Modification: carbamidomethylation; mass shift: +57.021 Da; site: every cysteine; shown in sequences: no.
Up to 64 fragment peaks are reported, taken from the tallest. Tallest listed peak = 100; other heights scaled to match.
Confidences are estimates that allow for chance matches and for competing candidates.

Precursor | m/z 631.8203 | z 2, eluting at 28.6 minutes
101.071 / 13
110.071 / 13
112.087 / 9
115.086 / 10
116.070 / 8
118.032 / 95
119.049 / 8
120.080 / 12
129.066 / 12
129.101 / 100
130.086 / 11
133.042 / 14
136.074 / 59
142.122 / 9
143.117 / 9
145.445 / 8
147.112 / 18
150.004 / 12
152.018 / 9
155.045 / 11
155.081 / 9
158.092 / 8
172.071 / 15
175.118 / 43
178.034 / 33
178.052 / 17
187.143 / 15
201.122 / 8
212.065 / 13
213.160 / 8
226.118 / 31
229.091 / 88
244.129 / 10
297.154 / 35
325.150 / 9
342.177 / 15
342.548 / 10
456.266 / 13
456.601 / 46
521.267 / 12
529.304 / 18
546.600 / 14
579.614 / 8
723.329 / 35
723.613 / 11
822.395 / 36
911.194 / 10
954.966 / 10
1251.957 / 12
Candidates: {"[Carbamyl]-QGLVVSDKMDK": "moderate, 75%"}
Neutral mass: 1261.626 Da
Fragment assignments:
| m/z | ion |
|---|---|
| 101.071 | imm(Q) |
| 129.101 | y_1-H2O |
| 130.086 | y_1-NH3 |
| 147.112 | y_1 |
| 172.071 | b_1 |
| 212.065 | b_2-NH3 |
| 229.091 | b_2 |
| 244.129 | y_2-H2O |
| 325.150 | b_3-NH3 |
| 342.177 | b_3 |
| 521.267 | y_4 |
| 723.329 | y_6 |
| 822.395 | y_7 |

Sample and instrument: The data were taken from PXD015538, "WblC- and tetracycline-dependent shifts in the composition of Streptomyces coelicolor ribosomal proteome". Species: Streptomyces coelicolor A3(2). Sample details: strain: A3(2); material: 70S ribosome fraction; genotype: wild type; treatment: untreated. The protein sample was treated with trypsin for digestion. These are HCD spectra acquired on Q Exactive.